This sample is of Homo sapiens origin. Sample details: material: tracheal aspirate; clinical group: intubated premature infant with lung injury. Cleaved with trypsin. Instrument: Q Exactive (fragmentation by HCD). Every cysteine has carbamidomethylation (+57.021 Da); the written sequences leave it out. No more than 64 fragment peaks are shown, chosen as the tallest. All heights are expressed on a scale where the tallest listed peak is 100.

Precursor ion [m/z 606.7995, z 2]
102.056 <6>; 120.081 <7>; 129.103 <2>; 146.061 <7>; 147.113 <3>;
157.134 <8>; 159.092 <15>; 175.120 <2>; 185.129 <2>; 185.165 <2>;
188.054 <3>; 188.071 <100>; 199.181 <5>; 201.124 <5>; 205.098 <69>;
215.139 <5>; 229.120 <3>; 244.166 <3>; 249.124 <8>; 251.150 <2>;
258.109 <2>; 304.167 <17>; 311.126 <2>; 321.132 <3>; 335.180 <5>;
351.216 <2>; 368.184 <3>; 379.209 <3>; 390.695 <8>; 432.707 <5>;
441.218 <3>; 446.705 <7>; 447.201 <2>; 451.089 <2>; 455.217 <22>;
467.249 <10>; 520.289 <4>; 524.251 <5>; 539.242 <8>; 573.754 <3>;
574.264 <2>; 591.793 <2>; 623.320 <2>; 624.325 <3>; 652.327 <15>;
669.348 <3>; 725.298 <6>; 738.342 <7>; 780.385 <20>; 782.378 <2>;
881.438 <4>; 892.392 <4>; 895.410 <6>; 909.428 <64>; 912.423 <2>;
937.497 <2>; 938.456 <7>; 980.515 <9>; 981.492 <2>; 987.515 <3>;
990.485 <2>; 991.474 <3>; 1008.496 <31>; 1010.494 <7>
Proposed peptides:
  ALGHCLQEVW: 0.99
Chemical formula: C54H81N15O15S
Monoisotopic mass: 1211.5757 Da
Mass error: +7.2 ppm
Explained intensity: 54%
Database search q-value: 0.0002
Taxon: Homo sapiens
Neutral mass: 1211.584 Da
Residues whose order the peaks leave open: A1-L2, G3-H4
Fragment annotation:
immonium E 102.056
a(2) 157.134
immonium W 159.092
b(2) 185.129
internal EV-CO 201.124
y(1) 205.098
internal EV 229.120
internal QE 258.109
y(2) 304.167
a(4) 351.216
b(4) 379.209
b(7)^2 390.695
b(8)-NH3^2 446.705
b(8)^2 455.217
b(5) 539.242
b(6) 652.327
b(7) 780.385
a(8) 881.438
b(8) 909.428
b(9)-H2O 990.485
b(9)-NH3 991.474
b(9) 1008.496